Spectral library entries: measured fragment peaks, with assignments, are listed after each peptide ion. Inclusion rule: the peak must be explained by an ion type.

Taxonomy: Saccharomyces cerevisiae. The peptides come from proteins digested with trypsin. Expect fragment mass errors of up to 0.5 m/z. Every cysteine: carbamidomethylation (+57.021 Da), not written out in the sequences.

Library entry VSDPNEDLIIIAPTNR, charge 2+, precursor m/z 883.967
399.23 <7>(b4) 487.30 <72>(y4) 488.30 <18>(y4 iso1) 495.25 <5>(b5-H2O) 558.34 <100>(y5) 559.34 <28>(y5 iso1) 642.31 <15>(b6) 671.42 <45>(y6) 672.42 <23>(y6 iso1) 733.44 <26>(y13++)
757.33 <5>(b7) 784.50 <38>(y7) 790.96 <7>(y14++) 897.59 <18>(y8) 898.59 <5>(y8 iso1) 983.50 <16>(b9) 1096.60 <6>(b10) 1209.68 <9>(b11)
P(correct): 0.99

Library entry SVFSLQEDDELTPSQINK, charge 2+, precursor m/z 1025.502
261.20 <6>(y2) 374.28 <5>(y3) 403.24 <6>(b4-H2O) 502.34 <6>(y4) 506.34 <4>(a5) 516.32 <23>(b5-H2O) 534.33 <10>(b5) 589.37 <8>(y5) 644.38 <3>(b6-H2O) 662.38 <14>(b6)
669.39 <5>(y6-NH3) 686.42 <100>(y6) 687.42 <29>(y6 iso1) 787.46 <32>(y7) 788.47 <11>(y7 iso1) 791.43 <6>(b7) 858.96 <5>(y15++) 900.55 <7>(y8) 906.46 <4>(b8) 932.49 <9>(y16++)
1016.54 <5>(prec-H2O++)
P(correct): 0.99

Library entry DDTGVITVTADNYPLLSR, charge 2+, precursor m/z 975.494
371.16 <11>(b4-H2O) 389.17 <36>(b4) 460.25 <10>(a5) 470.23 <7>(b5-H2O) 488.24 <100>(b5) 488.35 <13>(y4) 573.32 <7>(a6) 585.41 <63>(y5) 586.41 <20>(y5 iso1) 601.32 <73>(b6)
602.32 <7>(b6 iso1) 684.36 <8>(b7-H2O) 702.37 <25>(b7) 703.35 <9>(b7 iso1) 748.46 <11>(y6) 783.42 <41>(b8-H2O) 784.42 <15>(b8-H2O iso1) 801.43 <33>(b8) 966.51 <8>(prec-H2O++) 977.54 <26>(y8)
978.54 <15>(y8 iso1) 1048.58 <14>(y9) 1149.63 <9>(y10)
P(correct): 0.99

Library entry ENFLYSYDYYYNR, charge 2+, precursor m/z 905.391
226.13 <18>(b2-H2O) 244.14 <9>(b2) 363.20 <10>(a3) 373.19 <29>(b3-H2O) 391.20 <77>(b3) 392.20 <11>(b3 iso1) 452.26 <29>(y3) 453.26 <10>(y3 iso1) 486.27 <28>(b4-H2O) 504.28 <100>(b4)
505.28 <16>(b4 iso1) 615.33 <16>(y4) 639.35 <22>(a5) 649.34 <13>(b5-H2O) 667.34 <35>(b5) 668.34 <10>(b5 iso1) 736.37 <12>(b6-H2O) 778.39 <20>(y5) 779.39 <8>(y5 iso1) 893.42 <13>(y6)
894.42 <8>(y6 iso1) 1056.48 <14>(y7) 1143.51 <38>(y8) 1144.52 <19>(y8 iso1)
P(correct): 0.99

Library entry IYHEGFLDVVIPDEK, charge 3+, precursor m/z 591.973
276.19 <23>(y2) 488.28 <76>(y4) 537.81 <12>(b9++) 543.30 <12>(b4) 587.70 <12>(b10++ or y10++) 601.35 <100>(y5) 602.37 <21>(y5 iso1) 700.43 <49>(y6) 701.41 <15>(y6 iso1) 747.38 <22>(b6)
781.48 <17>(y7-H2O) 860.46 <20>(b7) 1074.57 <24>(b9)
P(correct): 0.99